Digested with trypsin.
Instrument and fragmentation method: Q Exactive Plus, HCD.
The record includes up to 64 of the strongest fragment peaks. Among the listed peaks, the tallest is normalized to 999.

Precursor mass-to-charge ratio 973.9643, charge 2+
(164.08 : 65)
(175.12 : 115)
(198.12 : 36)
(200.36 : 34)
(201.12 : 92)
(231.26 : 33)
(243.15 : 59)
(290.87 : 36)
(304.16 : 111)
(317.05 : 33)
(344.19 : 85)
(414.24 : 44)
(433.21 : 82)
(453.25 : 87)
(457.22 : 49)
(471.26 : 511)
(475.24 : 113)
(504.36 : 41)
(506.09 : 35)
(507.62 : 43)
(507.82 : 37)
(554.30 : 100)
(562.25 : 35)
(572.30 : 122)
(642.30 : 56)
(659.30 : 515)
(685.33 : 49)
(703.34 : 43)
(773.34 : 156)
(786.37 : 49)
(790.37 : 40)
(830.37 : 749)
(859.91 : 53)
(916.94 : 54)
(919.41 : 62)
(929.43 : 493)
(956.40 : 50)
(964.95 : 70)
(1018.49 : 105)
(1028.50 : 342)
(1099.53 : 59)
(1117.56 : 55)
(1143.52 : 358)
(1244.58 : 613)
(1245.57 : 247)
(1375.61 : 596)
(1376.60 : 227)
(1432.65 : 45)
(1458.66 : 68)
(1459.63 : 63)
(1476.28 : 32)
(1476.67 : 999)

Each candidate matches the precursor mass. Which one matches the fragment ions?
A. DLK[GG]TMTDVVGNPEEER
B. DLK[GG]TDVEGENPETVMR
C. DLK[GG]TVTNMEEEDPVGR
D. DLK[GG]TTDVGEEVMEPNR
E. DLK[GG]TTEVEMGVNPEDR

DLK[GG]TMTDVVGNPEEER, choice A. Matched b and y ions: 18 for A, 6 for B, 6 for C, 7 for D and 7 for E.

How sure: 99%
Peak assignments: 175.12 = y1, 201.12 = a2, 304.16 = y2, 344.19 = int. K[GG]T, 433.21 = y3, 453.25 = b3-H2O, 457.22 = int. K[GG]TM-H2O, 471.26 = b3, 475.24 = int. K[GG]TM, 554.30 = b4-H2O, 562.25 = y4, 572.30 = b4, 659.30 = y5, 685.33 = b5-H2O, 773.34 = y6, 786.37 = b6-H2O, 830.37 = y7, 859.91 = y14++, 929.43 = y8, 964.95 = precursor-H2O++, 1018.49 = b8, 1028.50 = y9, 1117.56 = b9, 1143.52 = y10, 1244.58 = y11, 1375.61 = y12, 1458.66 = y13-H2O, 1459.63 = y13-NH3, 1476.67 = y13